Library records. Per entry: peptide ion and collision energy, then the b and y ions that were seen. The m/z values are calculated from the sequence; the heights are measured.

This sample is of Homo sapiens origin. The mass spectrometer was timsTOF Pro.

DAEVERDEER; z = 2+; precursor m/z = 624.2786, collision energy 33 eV
304.162 64 y(2)
316.114 100 b(3)
415.182 24 b(4)
433.204 36 y(3)
544.225 25 b(5)
548.231 20 y(4)
700.326 27 b(6)
815.353 37 b(7)
833.375 8 y(6)
944.396 24 b(8)
1073.438 31 b(9)

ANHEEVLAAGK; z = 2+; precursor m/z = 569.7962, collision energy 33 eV
275.171 25 y(3)
323.146 29 b(3)
346.208 23 y(4)
452.189 34 b(4)
459.293 26 y(5)
558.361 36 y(6)
581.231 100 b(5)
680.300 53 b(6)
687.404 27 y(7)
793.384 21 b(7)
816.446 52 y(8)
864.421 23 b(8)
935.458 22 b(9)
953.505 37 y(9)
992.480 16 b(10)

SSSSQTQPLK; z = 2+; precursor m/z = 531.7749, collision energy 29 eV
357.250 70 y(3)
477.194 79 b(5)
485.308 73 y(4)
586.356 77 y(5)
714.414 100 y(6)
801.446 98 y(7)
888.479 49 y(8)
916.437 46 b(9)
975.511 95 y(9)

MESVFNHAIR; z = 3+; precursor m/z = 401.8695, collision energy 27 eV
288.203 79 y(2)
359.240 44 y(3)
496.299 100 y(4)
610.342 44 y(5)
757.410 32 y(6)
856.479 31 y(7)
943.511 19 y(8)

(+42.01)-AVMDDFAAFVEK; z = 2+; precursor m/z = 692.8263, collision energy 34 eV
375.224 60 y(3)
522.292 62 y(4)
574.218 40 b(5)
593.329 66 y(5)
664.366 49 y(6)
792.323 13 b(7)
811.435 53 y(7)
926.462 73 y(8)
1041.489 100 y(9)
1172.529 35 y(10)
1271.598 44 y(11)

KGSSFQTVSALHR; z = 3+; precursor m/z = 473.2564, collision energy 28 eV
312.178 37 y(2)
360.188 42 b(4)
425.262 94 y(3)
456.257 32 y(8) 2+
496.299 58 y(4)
507.256 30 b(5)
583.331 100 y(5)
635.315 25 b(6)
682.399 52 y(6)
736.362 32 b(7)
783.447 39 y(7)
835.431 44 b(8)
922.463 23 b(9)

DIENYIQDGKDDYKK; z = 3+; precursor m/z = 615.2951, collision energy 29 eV
472.204 36 b(4)
635.267 28 b(5)
668.325 47 y(5)
686.841 64 y(11) 2+
743.862 59 y(12) 2+
796.420 29 y(6)
808.384 100 y(13) 2+
853.441 18 y(7)
1096.527 31 y(9)

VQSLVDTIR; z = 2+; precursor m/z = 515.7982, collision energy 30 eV
228.134 26 b(2)
389.251 38 y(3)
504.278 51 y(4)
603.346 100 y(5)
716.430 84 y(6)
803.462 73 y(7)
931.521 68 y(8)

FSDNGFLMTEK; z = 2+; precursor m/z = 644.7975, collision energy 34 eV
377.203 68 y(3)
508.244 44 y(4)
621.328 84 y(5)
768.396 77 y(6)
781.352 100 b(7)
825.417 52 y(7)
1054.487 70 y(9)
1141.519 40 y(10)
1142.482 80 b(10)

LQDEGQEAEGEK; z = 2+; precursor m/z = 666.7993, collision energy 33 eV
242.150 69 b(2)
486.219 54 b(4)
533.257 55 y(5)
662.299 62 y(6)
790.358 41 y(7)
800.342 62 b(7)
847.379 75 y(8)
976.422 43 y(9)
1000.422 50 b(9)
1091.449 100 y(10)

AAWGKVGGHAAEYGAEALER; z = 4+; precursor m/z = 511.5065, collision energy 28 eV
304.162 41 y(2)
417.246 76 y(3)
488.283 62 y(4)
503.764 88 b(11) 2+
519.249 69 y(9) 2+
568.286 68 b(12) 2+
617.325 78 y(5)
678.328 100 b(14) 2+
688.362 62 y(6)
713.847 60 b(15) 2+
745.384 39 y(7)
864.448 59 b(9)

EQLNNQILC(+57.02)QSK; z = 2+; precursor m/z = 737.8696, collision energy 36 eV
362.203 62 y(3)
485.235 42 b(4)
522.234 100 y(4)
599.278 47 b(5)
635.318 58 y(5)
727.337 44 b(6)
748.402 67 y(6)
990.504 46 y(8)
1104.547 33 y(9)
1217.631 40 y(10)

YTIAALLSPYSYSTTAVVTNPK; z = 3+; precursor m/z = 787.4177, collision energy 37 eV
358.208 61 y(3)
449.239 88 b(4)
459.256 55 y(4)
520.277 100 b(5)
558.325 73 y(5)
633.361 49 b(6)
657.393 59 y(6)
728.430 93 y(7)
746.445 71 b(7)
829.478 44 y(8)
833.477 70 b(8)
930.525 69 y(9)
930.529 70 b(9)
1017.557 75 y(10)
1093.593 28 b(10)